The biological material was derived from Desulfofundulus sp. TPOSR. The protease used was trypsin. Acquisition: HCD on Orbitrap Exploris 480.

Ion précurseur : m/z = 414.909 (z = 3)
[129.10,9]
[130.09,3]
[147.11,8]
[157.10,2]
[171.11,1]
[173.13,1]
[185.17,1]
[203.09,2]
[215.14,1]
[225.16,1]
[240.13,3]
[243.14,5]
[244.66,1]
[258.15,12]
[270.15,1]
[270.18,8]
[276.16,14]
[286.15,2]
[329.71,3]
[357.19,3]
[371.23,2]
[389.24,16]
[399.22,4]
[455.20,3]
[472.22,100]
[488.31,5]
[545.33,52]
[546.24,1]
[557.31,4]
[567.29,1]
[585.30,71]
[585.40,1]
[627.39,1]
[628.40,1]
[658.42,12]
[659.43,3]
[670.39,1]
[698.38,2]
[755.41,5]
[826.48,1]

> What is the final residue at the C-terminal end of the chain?
Lysine (K).

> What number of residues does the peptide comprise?
A total of 11 residues.

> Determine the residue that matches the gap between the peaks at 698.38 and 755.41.
Gap: 57.03 | Match: glycine (G) | Residue mass: 57.02

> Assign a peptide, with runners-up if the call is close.
READILGVIEK - 99%

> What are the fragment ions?
y1-H2O+ 129.10, y1-NH3+ 130.09, y1+ 147.11, internal-GV 157.10, internal-LG 171.11, internal-IE-CO 215.14, internal-IE 243.14, y4++ 244.66, y2-H2O+ 258.15, internal-LGV 270.18, y2+ 276.16, b2+ 286.15, y6++ 329.71, b3+ 357.19, y3-H2O+ 371.23, y3+ 389.24, internal-DILG 399.22, b4-NH3+ 455.20, b4+ 472.22, y4+ 488.31, y5+ 545.33, a5+ 557.31, b5-H2O+ 567.29, b5+ 585.30, y6+ 658.42, a6+ 670.39, b6+ 698.38, b7+ 755.41

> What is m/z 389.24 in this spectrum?
m/z 389.24 is labelled y3+, which refers to the last 3 residues (IEK), charge 1+.

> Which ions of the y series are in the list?
y1, y2, y3, y4, y5 and y6.